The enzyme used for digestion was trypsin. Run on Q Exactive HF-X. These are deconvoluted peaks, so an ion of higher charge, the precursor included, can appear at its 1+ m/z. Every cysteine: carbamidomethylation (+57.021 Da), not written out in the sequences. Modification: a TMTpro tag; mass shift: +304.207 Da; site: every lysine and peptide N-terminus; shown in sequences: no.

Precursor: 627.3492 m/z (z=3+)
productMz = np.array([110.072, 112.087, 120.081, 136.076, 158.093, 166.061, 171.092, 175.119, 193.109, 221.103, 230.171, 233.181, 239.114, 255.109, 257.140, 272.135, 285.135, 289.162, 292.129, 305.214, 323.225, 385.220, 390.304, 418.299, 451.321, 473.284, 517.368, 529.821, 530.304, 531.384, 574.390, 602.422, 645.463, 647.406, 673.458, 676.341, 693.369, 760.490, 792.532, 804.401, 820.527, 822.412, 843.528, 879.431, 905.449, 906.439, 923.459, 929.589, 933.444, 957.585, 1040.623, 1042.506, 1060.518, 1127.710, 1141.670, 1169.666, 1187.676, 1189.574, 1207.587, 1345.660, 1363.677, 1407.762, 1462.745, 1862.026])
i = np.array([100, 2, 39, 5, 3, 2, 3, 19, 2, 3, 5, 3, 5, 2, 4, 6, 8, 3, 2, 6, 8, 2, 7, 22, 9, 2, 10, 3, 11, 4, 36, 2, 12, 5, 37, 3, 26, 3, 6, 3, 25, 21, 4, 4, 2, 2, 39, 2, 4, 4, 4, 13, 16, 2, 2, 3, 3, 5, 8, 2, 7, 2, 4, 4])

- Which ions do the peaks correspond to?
  y1 (175.12), y2 (289.16), y4 (473.28), y5 (530.30), y6 (693.37), y7 (822.41), y8 (923.46), y9 (1060.52), y10 (1207.59), y12 (1363.68), y13 (1462.75), b1 (418.30), b2 (517.37), b3 (574.39), b4 (673.46), b5 (820.53), b6 (957.59), b7^2+ (529.82), b8 (1187.68), b10 (1407.76), y1-NH3 (158.09), y2-NH3 (272.14), y3-NH3 (385.22), y5-NH3^2+ (257.14), y6-NH3 (676.34), y7-H2O (804.40), y8-H2O (905.45), y8-NH3 (906.44), y9-H2O (1042.51), y10-H2O (1189.57), y12-H2O (1345.66), b7-H2O (1040.62), b8-H2O (1169.67), a1 (390.30), a4 (645.46), a5 (792.53), a6 (929.59), int(HT-H2O) (221.10), int(HT) (239.11), int(FH) (285.14), int(YGA) (292.13), H immonium (110.07), R-NH3 immonium (112.09), F immonium (120.08), Y immonium (136.08), whole tag (305.21)

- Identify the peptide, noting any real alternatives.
  LVGVFHTEYGALNR [confident, 99%]